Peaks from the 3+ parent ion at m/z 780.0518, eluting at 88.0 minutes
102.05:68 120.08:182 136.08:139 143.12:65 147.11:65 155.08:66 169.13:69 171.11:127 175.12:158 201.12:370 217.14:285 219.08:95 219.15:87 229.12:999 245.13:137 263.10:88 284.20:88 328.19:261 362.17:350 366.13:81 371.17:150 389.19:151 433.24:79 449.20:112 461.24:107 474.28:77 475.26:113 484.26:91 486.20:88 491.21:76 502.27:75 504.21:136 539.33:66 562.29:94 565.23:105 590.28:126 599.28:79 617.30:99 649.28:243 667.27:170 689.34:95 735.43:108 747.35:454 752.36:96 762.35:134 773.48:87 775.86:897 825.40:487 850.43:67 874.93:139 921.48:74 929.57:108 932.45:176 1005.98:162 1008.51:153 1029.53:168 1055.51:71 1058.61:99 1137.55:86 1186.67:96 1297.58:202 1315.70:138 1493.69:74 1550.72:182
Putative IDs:
* VEVFDVVGPVC(cam)ESADFLGKDR - 0.99
Modified residues: carbamidomethylation on C11; Formula: C103H160N26O34S; Theoretical neutral mass: 2337.1311 Da; Bond coverage: 13 of 20; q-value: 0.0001; Neutral mass: 2337.134 Da; Order not shown by the fragments: V1-E2, P9-V10, D15-D20
Peaks accounted for: 175.12 [y1 +R]; 850.43 [y7]; 921.48 [y8 +A]; 461.24 [y8^2+]; 1008.51 [y9 +S]; 1137.55 [y10 +E]; 1297.58 [y11 +C(cam)]; 1493.69 [y13 +PV]; 747.35 [y13^2+]; 1550.72 [y14 +G]; 775.86 [y14^2+]; 825.40 [y15^2+ +V]; 874.93 [y16^2+ +V]; 932.45 [y17^2+ +D]; 1005.98 [y18^2+ +F]; 1055.51 [y19^2+ +V]; 229.12 [b2 +VE]; 328.19 [b3 +V]; 475.26 [b4 +F]; 590.28 [b5 +D]; 689.34 [b6 +V]; 201.12 [a2]; 143.12 [internal LG-28]; 155.08 [internal GP]; 171.11 [internal LG]; 263.10 [internal FD]; 362.17 [internal VFD]; 486.20 [internal PVC(cam)E]; 491.21 [internal EVFD]; 102.05 [E immonium]; 120.08 [F immonium]

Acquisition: Sampled organism(s): Marchantia polymorpha. For digestion, trypsin was used. Tandem mass spectra were obtained on Q Exactive Plus by means of HCD fragmentation.